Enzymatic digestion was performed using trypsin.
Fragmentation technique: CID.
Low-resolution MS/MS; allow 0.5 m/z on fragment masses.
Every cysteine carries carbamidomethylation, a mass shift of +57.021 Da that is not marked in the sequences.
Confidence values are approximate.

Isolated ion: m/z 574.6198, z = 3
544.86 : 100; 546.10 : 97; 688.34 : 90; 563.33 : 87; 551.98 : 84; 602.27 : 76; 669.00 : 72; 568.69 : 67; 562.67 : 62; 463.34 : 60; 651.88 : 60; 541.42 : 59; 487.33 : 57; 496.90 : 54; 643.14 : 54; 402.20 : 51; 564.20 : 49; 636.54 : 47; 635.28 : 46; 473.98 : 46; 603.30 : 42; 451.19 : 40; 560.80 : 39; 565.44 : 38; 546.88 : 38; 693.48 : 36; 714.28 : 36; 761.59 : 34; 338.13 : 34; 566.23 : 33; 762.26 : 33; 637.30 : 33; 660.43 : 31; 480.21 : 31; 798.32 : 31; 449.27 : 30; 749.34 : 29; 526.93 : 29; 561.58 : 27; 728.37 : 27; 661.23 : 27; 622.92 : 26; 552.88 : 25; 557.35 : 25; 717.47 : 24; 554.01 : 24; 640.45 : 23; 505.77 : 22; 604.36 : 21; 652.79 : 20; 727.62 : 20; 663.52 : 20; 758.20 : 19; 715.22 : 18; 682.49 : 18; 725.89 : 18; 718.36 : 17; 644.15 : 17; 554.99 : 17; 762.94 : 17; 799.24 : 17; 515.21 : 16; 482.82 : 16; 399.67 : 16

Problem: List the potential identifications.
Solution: HMEGFGVNTFSLINR
Conf.: near certain, 99%
Alternatives: -

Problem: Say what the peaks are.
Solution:
402.20	y3
515.21	y4
749.34	y6
482.82	y8^2
727.62	y13^2
758.20	b7
487.33	b9^2
717.47	b13^2
560.80	y10^2 or b10^2
602.27	y5 or b5
568.69	precursor-18^3

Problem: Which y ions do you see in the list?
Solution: y3, y4, y6, y8 and y13.